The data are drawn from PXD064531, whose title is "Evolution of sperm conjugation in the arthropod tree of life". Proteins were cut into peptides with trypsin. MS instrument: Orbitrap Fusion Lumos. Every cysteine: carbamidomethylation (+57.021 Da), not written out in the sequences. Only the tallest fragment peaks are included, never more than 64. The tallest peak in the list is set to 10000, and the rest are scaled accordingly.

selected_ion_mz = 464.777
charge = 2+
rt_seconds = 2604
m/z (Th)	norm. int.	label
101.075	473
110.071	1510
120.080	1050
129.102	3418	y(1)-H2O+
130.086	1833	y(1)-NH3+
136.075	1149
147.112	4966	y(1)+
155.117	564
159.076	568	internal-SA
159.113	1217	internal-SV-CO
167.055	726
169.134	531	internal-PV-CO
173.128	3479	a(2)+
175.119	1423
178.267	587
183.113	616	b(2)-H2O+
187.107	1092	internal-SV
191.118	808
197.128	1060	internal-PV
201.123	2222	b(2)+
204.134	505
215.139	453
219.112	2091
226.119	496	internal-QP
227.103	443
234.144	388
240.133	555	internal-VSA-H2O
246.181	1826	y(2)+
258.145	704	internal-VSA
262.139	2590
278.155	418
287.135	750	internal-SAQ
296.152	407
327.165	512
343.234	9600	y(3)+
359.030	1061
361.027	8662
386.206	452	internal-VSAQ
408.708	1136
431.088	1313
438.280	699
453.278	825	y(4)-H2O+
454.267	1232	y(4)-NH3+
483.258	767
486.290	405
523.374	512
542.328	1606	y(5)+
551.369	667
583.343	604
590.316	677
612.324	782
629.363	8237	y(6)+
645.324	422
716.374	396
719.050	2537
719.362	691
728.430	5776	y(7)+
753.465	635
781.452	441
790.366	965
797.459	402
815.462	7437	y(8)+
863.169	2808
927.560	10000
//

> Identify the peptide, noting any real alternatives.
LSVSAQPVK
Estimated probability: 0.99

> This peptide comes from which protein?
Dolichyl-diphosphooligosaccharide--protein glycosyltransferase subunit 2 (g.35826, A0A1B6F6Z7, Cuerna arida), residues 22 to 30.

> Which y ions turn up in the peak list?
y1, y2, y3, y5, y6, y7 and y8.

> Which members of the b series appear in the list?
b2.